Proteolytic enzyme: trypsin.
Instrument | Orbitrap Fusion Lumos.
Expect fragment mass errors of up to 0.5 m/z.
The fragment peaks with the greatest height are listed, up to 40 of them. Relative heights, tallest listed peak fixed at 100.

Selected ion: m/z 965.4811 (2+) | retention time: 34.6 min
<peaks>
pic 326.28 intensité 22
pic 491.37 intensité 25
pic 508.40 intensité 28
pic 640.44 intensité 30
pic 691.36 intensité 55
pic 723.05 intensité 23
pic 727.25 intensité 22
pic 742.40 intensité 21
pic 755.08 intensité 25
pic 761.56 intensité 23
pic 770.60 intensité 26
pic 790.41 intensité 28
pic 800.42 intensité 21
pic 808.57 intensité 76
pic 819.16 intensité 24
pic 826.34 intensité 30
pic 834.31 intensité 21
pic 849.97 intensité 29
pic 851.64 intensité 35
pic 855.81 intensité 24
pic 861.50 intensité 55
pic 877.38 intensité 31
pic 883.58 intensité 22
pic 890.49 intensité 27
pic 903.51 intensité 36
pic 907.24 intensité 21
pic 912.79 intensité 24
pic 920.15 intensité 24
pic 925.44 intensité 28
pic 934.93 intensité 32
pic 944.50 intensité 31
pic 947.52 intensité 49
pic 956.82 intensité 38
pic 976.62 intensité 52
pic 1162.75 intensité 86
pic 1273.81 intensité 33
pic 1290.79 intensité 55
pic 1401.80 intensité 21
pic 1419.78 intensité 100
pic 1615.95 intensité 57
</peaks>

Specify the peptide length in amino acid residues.
18 amino acid residues.

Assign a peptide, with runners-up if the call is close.
* EGQPVEQWDAVSLSSVAK | almost certain

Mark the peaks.
491.37 y5; 640.44 b6; 691.36 y7; 790.41 y8; 808.57 y15++; 861.50 y9; 956.82 precursor-H2O++; 976.62 y10; 1162.75 y11; 1290.79 y12; 1401.80 y13-H2O; 1419.78 y13; 1615.95 y15